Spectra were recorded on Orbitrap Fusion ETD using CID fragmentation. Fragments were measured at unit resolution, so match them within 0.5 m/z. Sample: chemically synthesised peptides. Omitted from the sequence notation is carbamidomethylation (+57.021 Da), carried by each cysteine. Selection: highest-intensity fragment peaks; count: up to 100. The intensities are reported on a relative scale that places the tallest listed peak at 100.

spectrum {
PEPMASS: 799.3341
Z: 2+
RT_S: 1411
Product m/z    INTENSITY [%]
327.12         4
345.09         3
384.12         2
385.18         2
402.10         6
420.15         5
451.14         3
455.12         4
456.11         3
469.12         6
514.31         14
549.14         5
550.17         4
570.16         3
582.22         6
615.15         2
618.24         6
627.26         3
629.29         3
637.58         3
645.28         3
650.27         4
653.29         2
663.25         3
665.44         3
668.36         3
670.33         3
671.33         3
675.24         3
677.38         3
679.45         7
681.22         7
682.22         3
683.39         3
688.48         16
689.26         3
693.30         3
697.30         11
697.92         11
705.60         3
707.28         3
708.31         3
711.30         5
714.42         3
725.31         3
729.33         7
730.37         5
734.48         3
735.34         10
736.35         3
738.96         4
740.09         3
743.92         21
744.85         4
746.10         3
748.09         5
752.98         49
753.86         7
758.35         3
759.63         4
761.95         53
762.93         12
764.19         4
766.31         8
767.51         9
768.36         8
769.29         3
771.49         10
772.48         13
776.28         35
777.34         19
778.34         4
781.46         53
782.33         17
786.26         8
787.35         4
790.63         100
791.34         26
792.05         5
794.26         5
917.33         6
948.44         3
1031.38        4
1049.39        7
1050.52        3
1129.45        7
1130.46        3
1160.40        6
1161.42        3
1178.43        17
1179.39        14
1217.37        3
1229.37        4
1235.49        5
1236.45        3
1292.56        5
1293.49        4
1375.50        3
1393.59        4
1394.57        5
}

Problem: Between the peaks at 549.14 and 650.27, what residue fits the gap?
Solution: Delta = 101.13; match: threonine (T) (residue mass 101.05).

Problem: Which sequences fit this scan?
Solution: EDSHPDLPGTEGGTEG
Assignment confidence: near certain

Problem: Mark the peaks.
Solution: y_5 = 420.15 | b_4-H2O = 451.14 | b_4 = 469.12 | y_6 = 549.14 | y_7 = 650.27 | a_6 = 653.29 | b_6-H2O = 663.25 | b_6 = 681.22 | b_6 iso1 = 682.22 | b_14-H2O++ = 688.48 | b_14++ = 697.30 | y_8 = 707.28 | b_15-H2O++ = 752.98 | b_15++ = 761.95 | a_7 = 766.31 | b_7-H2O = 776.28 | b_7-H2O iso1 = 777.34 | y_9-H2O = 786.26 | y_9-H2O iso1 = 787.35 | precursor-H2O++ = 790.63 | b_7 = 794.26 | y_10 = 917.33 | b_9 = 948.44 | b_10-H2O = 1031.38 | b_10 = 1049.39 | b_10 iso1 = 1050.52 | y_12 = 1129.45 | y_12 iso1 = 1130.46 | b_11-H2O = 1160.40 | b_11-H2O iso1 = 1161.42 | b_11 = 1178.43 | b_11 iso1 = 1179.39 | b_12 = 1235.49 | b_12 iso1 = 1236.45 | b_13 = 1292.56 | b_13 iso1 = 1293.49 | b_14-H2O = 1375.50 | b_14 = 1393.59

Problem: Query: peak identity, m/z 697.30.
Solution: At m/z 697.30 the ion is b_14++, which denotes the first 14 residues (EDSHPDLPGTEGGT), charge 2+.

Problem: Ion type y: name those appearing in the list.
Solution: y5, y6, y7, y8, y10 and y12.